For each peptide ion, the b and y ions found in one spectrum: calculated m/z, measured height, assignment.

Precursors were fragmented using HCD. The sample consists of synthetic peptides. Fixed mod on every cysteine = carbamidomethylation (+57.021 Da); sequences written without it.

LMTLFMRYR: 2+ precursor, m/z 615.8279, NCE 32
175.119, int 100 [y1]
245.132, int 79 [b2]
338.182, int 23 [y2]
346.180, int 67 [b3]
443.242, int 13 [y6^2]
493.766, int 85 [y7^2]
559.286, int 58 [y8^2]
625.324, int 13 [y4]
772.392, int 28 [y5]
885.476, int 26 [y6]
893.474, int 31 [b7]
986.524, int 48 [y7]
1056.537, int 25 [b8]

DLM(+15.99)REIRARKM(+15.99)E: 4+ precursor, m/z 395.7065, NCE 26
148.060, int 7 [y1]
229.118, int 8 [b2]
307.176, int 100 [y7^3]
350.190, int 3 [y8^3]
402.224, int 8 [y9^3]
429.243, int 11 [b10^3]
451.236, int 60 [y10^3]
460.261, int 10 [y7^2]
478.255, int 14 [b11^3]
488.931, int 20 [y11^3]
661.297, int 24 [b5]

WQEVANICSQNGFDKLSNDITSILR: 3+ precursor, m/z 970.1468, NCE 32
175.119, int 28 [y1]
288.203, int 21 [y2]
315.145, int 100 [b2]
401.287, int 7 [y3]
444.188, int 64 [b3]
488.319, int 21 [y4]
543.256, int 11 [b4]
589.367, int 34 [y5]
614.293, int 4 [b5]
630.370, int 12 [y11^2]
687.883, int 5 [y12^2]
702.451, int 52 [y6]
789.928, int 10 [y14^2]
817.478, int 16 [y7]
841.420, int 6 [b7]
846.949, int 8 [y15^2]
910.979, int 4 [y16^2]
931.521, int 24 [y8]
954.495, int 24 [y17^2]
1018.553, int 80 [y9]
1034.510, int 69 [y18^2]
1091.052, int 27 [y19^2]
1131.637, int 48 [y10]
1148.073, int 44 [y20^2]
1183.592, int 65 [y21^2]
1233.126, int 32 [y22^2]
1259.732, int 28 [y11]
1297.648, int 53 [y23^2]
1374.759, int 19 [y12]
1521.827, int 8 [y13]
1578.849, int 17 [y14]
1692.891, int 13 [y15]

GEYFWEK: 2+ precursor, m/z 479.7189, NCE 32
147.113, int 25 [y1]
187.071, int 61 [b2]
276.155, int 47 [y2]
305.155, int 3 [y4^2]
350.135, int 9 [b3]
386.687, int 5 [y5^2]
462.235, int 100 [y3]
609.303, int 83 [y4]
772.366, int 90 [y5]
901.409, int 1 [y6]

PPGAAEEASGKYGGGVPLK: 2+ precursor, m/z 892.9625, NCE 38
147.113, int 39 [y1]
195.113, int 4 [b2]
252.134, int 9 [b3]
260.197, int 33 [y2]
323.171, int 18 [b4]
357.250, int 100 [y3]
394.208, int 15 [b5]
456.318, int 5 [y4]
513.340, int 2 [y5]
523.251, int 17 [b6]
570.361, int 4 [y6]
608.286, int 5 [b13^2]
627.382, int 10 [y7]
652.294, int 19 [b7]
665.307, int 2 [b15^2]
714.841, int 2 [b16^2]
723.331, int 12 [b8]
790.446, int 9 [y8]
810.363, int 10 [b9]
844.436, int 5 [y18^2]
867.384, int 7 [b10]
918.541, int 2 [y9]
975.562, int 5 [y10]
995.479, int 12 [b11]
1062.594, int 7 [y11]
1133.631, int 6 [y12]
1158.543, int 3 [b12]
1262.674, int 3 [y13]
1329.607, int 8 [b15]
1391.717, int 4 [y14]
1428.675, int 8 [b16]
1462.754, int 4 [y15]